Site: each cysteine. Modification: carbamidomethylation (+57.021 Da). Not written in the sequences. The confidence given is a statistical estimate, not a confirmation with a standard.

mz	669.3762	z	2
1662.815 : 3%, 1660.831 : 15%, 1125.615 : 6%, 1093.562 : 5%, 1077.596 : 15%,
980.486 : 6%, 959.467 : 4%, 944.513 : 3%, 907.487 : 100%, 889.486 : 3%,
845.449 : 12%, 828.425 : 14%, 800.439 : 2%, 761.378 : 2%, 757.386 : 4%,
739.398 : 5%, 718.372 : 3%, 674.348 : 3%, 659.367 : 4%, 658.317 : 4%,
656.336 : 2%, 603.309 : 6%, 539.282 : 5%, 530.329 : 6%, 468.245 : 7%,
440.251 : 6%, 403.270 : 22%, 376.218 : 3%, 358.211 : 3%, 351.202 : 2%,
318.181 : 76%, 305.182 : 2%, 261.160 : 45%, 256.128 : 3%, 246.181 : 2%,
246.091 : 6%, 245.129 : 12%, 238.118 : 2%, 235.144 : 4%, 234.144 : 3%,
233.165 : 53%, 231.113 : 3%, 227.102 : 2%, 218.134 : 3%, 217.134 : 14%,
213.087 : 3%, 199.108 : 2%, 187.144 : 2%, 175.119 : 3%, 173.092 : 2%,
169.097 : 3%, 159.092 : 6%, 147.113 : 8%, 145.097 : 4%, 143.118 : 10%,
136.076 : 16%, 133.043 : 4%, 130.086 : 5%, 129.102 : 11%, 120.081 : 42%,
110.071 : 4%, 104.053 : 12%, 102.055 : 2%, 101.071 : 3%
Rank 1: FIGIPASLAYASK (confidence 99%)
Modifications: none
Elemental formula: C64H100N14O17
Calculated mass: 1336.7391 Da
Explained intensity: 64%
Bond coverage: 9 of 12
Protein match: peptidylprolyl isomerase (NEMVEDRAFT_v1g245848, A7SKD6)
What each peak is:
147.113 y1
234.144 y2
305.182 y3
468.245 y4
539.282 y5
739.398 y7
907.487 y9
1077.596 y11
261.160 b2
318.181 b3
129.102 y1-H2O
130.086 y1-NH3
233.165 a2
169.097 int(PA)
238.118 int(PAS-H2O)
256.128 int(PAS)
440.251 int(PASLA)
603.309 int(PASLAY)
120.081 imm(F)
136.076 imm(Y)

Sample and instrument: The sample originates from Nematostella vectensis. The protease used was trypsin. Data were collected on Q Exactive. Where isotope peaks gave a fragment's charge, it was converted to its singly charged m/z.